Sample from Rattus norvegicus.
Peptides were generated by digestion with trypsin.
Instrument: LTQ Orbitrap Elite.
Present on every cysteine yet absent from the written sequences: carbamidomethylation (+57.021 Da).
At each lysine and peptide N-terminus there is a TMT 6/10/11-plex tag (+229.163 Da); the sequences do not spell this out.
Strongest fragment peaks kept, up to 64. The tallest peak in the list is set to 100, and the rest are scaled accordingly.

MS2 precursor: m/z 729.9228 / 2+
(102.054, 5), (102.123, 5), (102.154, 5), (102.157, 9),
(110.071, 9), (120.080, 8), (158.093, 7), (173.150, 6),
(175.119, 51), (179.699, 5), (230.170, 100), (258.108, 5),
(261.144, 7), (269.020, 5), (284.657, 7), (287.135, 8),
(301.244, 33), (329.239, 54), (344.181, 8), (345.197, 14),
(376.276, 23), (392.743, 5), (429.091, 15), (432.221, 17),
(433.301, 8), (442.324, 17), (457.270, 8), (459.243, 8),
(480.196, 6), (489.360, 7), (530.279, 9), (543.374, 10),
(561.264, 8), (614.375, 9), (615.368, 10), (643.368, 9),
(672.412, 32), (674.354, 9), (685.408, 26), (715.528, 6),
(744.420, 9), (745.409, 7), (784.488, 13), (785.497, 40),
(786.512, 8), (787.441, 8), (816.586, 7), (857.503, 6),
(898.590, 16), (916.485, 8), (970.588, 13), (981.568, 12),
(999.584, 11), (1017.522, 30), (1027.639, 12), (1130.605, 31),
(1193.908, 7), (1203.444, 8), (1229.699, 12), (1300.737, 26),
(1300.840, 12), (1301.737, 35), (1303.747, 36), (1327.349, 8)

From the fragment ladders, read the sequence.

Converting the precursor at m/z 729.9228 (2+) to neutral mass gives 1457.831 Da.

The y series goes from the C-terminus, and its starting value is water plus a proton (19.018):
y1 175.119: +156.101 = R
y3 432.221: +257.102 = a gap that fits A + W, or C(+57.02) + P, or E + Q (order open)
y4 561.264: +129.043 = E
y5 674.354: +113.090 = L/I
y6 787.441: +113.087 = L/I
y7 916.485: +129.044 = E
y8 1017.522: +101.037 = T
y9 1130.605: +113.083 = L/I
From: last y ion; to: whole peptide (MH+); difference: 328.23 = V with the terminal +229.16

The b ladder begins at 1.007 (a proton) and is read from the N-terminus:
b1 329.239: +328.232 = V with the terminal +229.16
b2 442.324: +113.085 = L/I
b3 543.374: +101.050 = T
b4 672.412: +129.038 = E
b5 785.497: +113.085 = L/I
b6 898.590: +113.093 = L/I
b7 1027.639: +129.049 = E
How far from the last b ion to MH+ minus water? 413.19 = a gap (residues unknown)

What the steps support is VLTELLE[257.102 Da]R; they leave the rest open. Mass does not tell L from I, so L stands for either.

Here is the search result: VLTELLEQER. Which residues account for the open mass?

257.102 Da is QE, whose residues add up to 257.101.
Total: 1457.829 Da calculated, 1457.831 Da from the precursor.

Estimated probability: 0.99
Ions assigned: {"Imm-E": 102.054, "y1-NH3": 158.093, "y1": 175.119, "cleaved tag": 230.170, "internal-EQ": 258.108, "y2-NH3": 287.135, "a1": 301.244, "b1": 329.239, "internal-LTE": 344.181, "y3": 432.221, "b2": 442.324, "internal-LTEL": 457.270, "b3": 543.374, "y4": 561.264, "b4": 672.412, "y5": 674.354, "b5": 785.497, "y6": 787.441, "b6": 898.590, "y7": 916.485, "y8": 1017.522, "b7": 1027.639, "y9": 1130.605}